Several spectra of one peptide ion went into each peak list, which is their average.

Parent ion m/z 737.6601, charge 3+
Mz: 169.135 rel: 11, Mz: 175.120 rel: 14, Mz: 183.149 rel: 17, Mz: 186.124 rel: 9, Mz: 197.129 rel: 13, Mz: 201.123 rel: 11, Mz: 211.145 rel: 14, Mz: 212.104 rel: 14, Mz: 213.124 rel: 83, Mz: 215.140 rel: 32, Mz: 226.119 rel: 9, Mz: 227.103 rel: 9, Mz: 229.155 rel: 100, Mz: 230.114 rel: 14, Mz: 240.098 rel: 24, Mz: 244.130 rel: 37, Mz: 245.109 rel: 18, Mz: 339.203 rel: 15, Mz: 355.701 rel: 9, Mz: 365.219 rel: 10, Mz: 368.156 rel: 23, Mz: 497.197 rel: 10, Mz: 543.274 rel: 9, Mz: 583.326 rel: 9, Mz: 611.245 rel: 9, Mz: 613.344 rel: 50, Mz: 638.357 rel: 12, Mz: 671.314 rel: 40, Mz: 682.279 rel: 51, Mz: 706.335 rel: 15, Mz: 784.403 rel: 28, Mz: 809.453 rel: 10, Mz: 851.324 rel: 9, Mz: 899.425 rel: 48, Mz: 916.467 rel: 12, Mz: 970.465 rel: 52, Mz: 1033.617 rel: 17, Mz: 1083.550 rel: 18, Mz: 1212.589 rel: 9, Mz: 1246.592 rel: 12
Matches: {"Q[-17.0265]QQENAGEMELADLEGFYR": "99%"}
Modifications: cyclisation to pyroglutamate on Q1
Chemical formula: C94H139N25O35S
Calculated monoisotopic mass: 2209.9586 Da
Share of listed intensity explained: 38%
Bonds covered: 12 of 18
From protein: Arginine--tRNA ligase (argS, P11875)
Residues: 176-194
Organism: Escherichia coli
Residues whose order the peaks leave open: Q1-Q2, G7-M9, E15-Y18
Ion assignments:
970.465	y8
682.279	b6
899.425	y7
671.314	y5
784.403	y6
240.098	b2
368.156	b3
1083.550	y9
175.120	y1
212.104	a2
497.197	b4
611.245	b5
851.324	b8-NH3
1212.589	y10

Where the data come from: Organism of origin: Escherichia coli. The experiment used HCD for fragmentation.